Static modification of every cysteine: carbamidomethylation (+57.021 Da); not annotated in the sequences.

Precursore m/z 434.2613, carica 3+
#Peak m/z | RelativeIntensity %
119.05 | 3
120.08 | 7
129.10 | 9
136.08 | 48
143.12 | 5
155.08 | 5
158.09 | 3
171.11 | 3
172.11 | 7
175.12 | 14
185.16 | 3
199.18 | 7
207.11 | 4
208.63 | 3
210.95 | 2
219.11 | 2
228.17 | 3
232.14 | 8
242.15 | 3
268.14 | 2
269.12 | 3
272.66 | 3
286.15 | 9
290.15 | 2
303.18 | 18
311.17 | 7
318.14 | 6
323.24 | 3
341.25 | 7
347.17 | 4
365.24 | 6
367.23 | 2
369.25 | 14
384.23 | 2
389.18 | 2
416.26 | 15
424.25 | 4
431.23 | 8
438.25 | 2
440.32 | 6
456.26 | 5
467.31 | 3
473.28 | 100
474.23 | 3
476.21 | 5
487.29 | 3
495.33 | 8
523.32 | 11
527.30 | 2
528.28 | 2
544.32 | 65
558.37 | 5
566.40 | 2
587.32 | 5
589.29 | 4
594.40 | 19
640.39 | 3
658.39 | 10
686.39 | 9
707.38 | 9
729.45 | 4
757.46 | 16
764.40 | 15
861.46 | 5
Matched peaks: imm Y = 136.08 | int GL-CO = 143.12 | int PG = 155.08 | y1-NH3 = 158.09 | int GL = 171.11 | y1 = 175.12 | y3^2+ = 208.63 | b2 = 228.17 | int LQ = 242.15 | y5^2+ = 272.66 | y2-NH3 = 286.15 | y2 = 303.18 | int PGY = 318.14 | b3-H2O = 323.24 | b3 = 341.25 | int LVPG = 367.23 | y3 = 416.26 | y8^2+ = 431.23 | b4 = 440.32 | y4-NH3 = 456.26 | y4 = 473.28 | y5-NH3 = 527.30 | y5 = 544.32 | a6 = 566.40 | b6 = 594.40 | y6 = 707.38 | b7 = 757.46 | y7 = 764.40 | y8 = 861.46
Candidate peptides:
1. VKLVPGYAGLQR | 0.99
Chemical formula: C60H101N17O15 | Monoisotopic mass: 1299.7663 Da | Error: -3.3 ppm | Backbone bonds with an ion: 10 of 11 | Protein: CMP-N-acetylneuraminate-beta-galactosamide-alpha-2,3-sialyltransferase 2 (ST3GAL2, Q16842) | Location: 48-59 | Neutral mass: 1299.762 Da | Order not fixed by the main ion series: V1-K2

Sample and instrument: Organism of origin: Homo sapiens. The proteins had been digested by trypsin. The method of fragmentation was HCD.